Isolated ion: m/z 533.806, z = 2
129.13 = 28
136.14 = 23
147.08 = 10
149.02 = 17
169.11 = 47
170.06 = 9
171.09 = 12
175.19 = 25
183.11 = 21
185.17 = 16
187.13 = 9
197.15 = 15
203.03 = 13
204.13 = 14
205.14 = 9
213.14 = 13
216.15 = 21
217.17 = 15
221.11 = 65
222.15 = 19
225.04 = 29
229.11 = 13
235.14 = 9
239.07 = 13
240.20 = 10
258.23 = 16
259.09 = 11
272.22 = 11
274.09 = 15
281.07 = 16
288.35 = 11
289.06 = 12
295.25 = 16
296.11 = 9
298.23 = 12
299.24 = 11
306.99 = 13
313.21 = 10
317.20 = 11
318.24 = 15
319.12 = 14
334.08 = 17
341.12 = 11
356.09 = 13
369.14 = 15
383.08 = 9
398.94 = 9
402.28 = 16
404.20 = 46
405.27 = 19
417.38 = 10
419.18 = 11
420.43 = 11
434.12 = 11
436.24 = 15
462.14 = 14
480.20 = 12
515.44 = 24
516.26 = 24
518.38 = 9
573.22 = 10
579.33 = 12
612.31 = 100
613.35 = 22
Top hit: (pyro)-QFPVPLINR 90%
Elemental formula: C51H79N13O12 | Theoretical neutral mass: 1065.5971 Da | Bond coverage: 6 of 8 | From protein: E3 ubiquitin-protein ligase RNF213 (Rnf213, E9Q555) | Species: Mus musculus
Peak annotations: {"175.19": "y1", "289.06": "y2", "356.09": "b3", "402.28": "y3", "515.44": "y4", "612.31": "y5", "613.35": "y5 isotope"}

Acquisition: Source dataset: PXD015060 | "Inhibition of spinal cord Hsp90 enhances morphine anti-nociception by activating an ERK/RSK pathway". The sample was taken from Mus musculus. Experimental condition: material: spinal cord lysate; extract: SDS-PAGE gel slice, in-gel trypsin digest. Instrument | Orbitrap Fusion Lumos. Fragments were measured at unit resolution, so match them within 0.5 m/z.